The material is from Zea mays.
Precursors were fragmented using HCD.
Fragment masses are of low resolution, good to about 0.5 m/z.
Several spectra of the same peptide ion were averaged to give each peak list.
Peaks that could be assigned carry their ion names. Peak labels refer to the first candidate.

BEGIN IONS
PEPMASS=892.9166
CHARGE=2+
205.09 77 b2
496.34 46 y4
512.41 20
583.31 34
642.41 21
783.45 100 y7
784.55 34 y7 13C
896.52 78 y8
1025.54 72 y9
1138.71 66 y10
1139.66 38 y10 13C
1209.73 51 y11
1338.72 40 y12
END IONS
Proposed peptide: GM(+15.99)LEEALEIATDADYK [0.99]
Mods: oxidation on M2 | Chemical formula: C76H121N17O30S | Theoretical neutral mass: 1783.8186 Da | Explained intensity: 89% | Cleavages seen: 8 of 15 | Stretches of unproven order: G1-M2, L3-E4, A10-D12, A13-K16